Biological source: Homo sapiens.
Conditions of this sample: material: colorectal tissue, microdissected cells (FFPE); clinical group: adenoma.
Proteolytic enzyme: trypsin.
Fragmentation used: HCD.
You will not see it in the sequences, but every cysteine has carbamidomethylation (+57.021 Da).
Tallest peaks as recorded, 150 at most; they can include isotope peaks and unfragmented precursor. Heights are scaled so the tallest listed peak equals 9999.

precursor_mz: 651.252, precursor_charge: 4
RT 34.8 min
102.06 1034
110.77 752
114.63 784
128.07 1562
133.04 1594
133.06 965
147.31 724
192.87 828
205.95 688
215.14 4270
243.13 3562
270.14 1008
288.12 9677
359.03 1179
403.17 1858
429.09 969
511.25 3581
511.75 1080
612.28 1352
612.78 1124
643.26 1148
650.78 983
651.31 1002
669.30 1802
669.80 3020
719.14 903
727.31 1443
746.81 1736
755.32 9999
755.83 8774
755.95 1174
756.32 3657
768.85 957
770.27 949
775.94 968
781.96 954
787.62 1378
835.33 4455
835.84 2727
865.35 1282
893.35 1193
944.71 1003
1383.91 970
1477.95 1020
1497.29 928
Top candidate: LECN(+0.98)GENDCGDNSDERDCGRTK, medium; LECNGEN(+0.98)DCGDNSDERDCGRTK, very low
The peaks do not settle the modification site.
Protein: Complement component C6 (C6, P13671) | Location: 156-177 | Protein's organism: Homo sapiens | Neutral mass: 2600.979 Da
Peak identities (first sequence): 511.25 (y8²⁺), 612.28 (y10²⁺), 669.30 (y11²⁺), 755.32 (y13²⁺), 835.33 (y14²⁺), 243.13 (b2), 403.17 (b3), 746.81 (y13-NH3²⁺), 215.14 (a2), 102.06 (Imm-E), 133.04 (Imm-C(cam)), 511.75 (y8²⁺+i), 612.78 (y10²⁺+i), 755.83 (y13²⁺+i), 756.32 (y13²⁺+2i), 835.84 (y14²⁺+i)